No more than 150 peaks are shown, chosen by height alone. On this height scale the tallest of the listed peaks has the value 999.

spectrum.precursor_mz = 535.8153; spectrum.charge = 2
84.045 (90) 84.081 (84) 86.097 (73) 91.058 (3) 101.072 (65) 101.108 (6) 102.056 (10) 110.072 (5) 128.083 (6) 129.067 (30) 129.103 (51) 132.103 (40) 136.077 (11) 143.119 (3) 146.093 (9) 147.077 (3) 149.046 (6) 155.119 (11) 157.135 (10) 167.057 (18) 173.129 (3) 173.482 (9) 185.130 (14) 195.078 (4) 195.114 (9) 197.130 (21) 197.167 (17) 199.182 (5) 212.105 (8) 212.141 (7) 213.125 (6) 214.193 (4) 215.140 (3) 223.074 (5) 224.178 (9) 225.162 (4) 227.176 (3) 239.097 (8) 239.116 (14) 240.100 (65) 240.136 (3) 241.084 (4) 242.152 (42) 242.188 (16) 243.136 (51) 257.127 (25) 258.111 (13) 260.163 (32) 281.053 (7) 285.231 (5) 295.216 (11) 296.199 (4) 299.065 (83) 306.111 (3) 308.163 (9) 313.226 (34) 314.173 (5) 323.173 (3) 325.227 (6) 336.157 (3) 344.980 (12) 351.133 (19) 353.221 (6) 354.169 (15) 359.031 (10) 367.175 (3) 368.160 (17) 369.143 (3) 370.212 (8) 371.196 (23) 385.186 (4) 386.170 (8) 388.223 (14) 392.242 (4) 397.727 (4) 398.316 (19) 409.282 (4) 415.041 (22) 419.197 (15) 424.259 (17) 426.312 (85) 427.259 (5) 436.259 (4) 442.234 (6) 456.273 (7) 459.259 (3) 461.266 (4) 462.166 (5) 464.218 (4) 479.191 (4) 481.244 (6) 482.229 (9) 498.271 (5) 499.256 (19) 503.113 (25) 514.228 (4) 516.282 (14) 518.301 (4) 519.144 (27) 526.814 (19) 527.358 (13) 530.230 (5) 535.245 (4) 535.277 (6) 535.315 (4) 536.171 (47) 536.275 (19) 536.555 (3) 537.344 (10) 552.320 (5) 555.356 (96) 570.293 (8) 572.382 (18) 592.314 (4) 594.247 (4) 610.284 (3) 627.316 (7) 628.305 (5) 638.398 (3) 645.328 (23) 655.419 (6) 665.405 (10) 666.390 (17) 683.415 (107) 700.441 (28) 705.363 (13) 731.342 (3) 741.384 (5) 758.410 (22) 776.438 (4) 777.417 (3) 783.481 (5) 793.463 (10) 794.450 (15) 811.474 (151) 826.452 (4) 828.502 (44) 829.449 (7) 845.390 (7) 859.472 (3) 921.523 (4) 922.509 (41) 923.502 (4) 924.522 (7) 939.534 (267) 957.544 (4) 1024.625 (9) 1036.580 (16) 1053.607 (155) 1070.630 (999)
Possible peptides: {"KLALEQQQL": "high, 99%"}
Chemical formula: C47H83N13O15
Share of listed intensity explained: 69%
Cleavages seen: 7 of 8
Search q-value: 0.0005
From protein: Calcium homeostasis endoplasmic reticulum protein (CHERP, Q8IWX8)
Protein positions: 59-67
Protein's organism: Homo sapiens
What each peak is:
84.045	Imm-E-H2O
84.081	Imm-K-NH3
86.097	Imm-L/I
101.072	Imm-Q
101.108	a1
102.056	Imm-E
132.103	y1
214.193	a2
224.178	b2-H2O
225.162	b2-NH3
242.152	y2-H2O
242.188	b2
243.136	y2-NH3
260.163	y2
285.231	a3
295.216	b3-H2O
296.199	b3-NH3
313.226	b3
314.173	ALE internal
368.160	EQQ-H2O internal
370.212	y3-H2O
371.196	y3-NH3
385.186	QQQ internal
386.170	EQQ internal
388.223	y3
397.727	b7-NH3²⁺
398.316	a4
409.282	b4-NH3
426.312	b4
427.259	LALE internal
442.234	ALEQ internal
461.266	b8-H2O²⁺
498.271	y4-H2O
499.256	y4-NH3
514.228	EQQQ internal
516.282	y4
526.814	prec-H2O²⁺
527.358	a5
555.356	b5
627.316	y5-H2O
628.305	y5-NH3
645.328	y5
655.419	a6
665.405	b6-H2O
666.390	b6-NH3
683.415	b6
741.384	y6-NH3
758.410	y6
783.481	a7
793.463	b7-H2O
794.450	b7-NH3
811.474	b7
829.449	y7
921.523	b8-H2O
922.509	b8-NH3
924.522	y8-H2O
939.534	b8
1070.630	prec

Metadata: Taxonomy: Homo sapiens. Sample details: run type: fraction series; strain: SK-N-MC expressing HLA-A*02:01; material: cells; health: Ewing sarcoma; treatment: untreated; extract: HLA class I peptides (bb7.2 immunoprecipitation); fraction: 8. Was there a digestion step? No, the peptides were measured without protease treatment. Measurements were performed with Orbitrap Fusion as the instrument.